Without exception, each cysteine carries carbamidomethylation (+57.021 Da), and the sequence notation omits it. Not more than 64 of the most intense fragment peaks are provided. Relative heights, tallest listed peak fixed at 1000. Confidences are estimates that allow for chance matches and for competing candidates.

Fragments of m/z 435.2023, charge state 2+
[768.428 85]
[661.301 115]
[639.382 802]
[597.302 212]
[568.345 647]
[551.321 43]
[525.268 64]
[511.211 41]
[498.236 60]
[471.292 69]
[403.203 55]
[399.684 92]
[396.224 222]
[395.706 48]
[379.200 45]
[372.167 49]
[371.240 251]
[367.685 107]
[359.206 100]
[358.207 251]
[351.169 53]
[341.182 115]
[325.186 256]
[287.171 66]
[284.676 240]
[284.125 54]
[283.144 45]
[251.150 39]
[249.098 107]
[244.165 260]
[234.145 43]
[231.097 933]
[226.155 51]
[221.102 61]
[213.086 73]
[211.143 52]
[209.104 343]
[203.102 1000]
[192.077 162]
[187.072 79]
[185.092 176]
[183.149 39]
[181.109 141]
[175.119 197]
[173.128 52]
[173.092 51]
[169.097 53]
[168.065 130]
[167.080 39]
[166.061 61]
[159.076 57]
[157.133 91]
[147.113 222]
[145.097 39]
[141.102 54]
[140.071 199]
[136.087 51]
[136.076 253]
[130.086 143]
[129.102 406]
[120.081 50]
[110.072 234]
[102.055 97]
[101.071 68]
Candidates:
#1 AHYFGM[Oxidation]K | 85%
#2 none of these | 15%
Molecular formula: C40H56N10O10S
Precursor mass error: -0.1 ppm
Share of listed intensity explained: 25%
Cleavages seen: 5 of 6
Source protein: Sphingosine-1-phosphate lyase 1 (Sgpl1, Q8R0X7)
Position in protein: 249-255
Protein's organism: Mus musculus
Peptide ends: one end was not made by the enzyme
Order not fixed by the main ion series: G5-M6
Explained peaks: 129.102 = y1-H2O, 209.104 = b2, 136.076 = imm. Y, 110.072 = imm. H, 147.113 = y1, 597.302 = y5-CH4SO, 130.086 = y1-NH3, 181.109 = a2, 661.301 = y5, 367.685 = y6-CH4SO(2+), 399.684 = y6(2+), 287.171 = y3-CH4SO, 498.236 = y4, 403.203 = precursor-CH4SO(2+), 351.169 = y3, 120.081 = imm. F, 372.167 = b3

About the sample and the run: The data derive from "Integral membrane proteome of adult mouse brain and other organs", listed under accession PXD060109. Material from Mus musculus was analysed. Recorded for this sample: genotype: wild type; material: intestine; extract: integral membrane fraction (carbonate-extracted); time: adult. Protein digestion was performed with trypsin.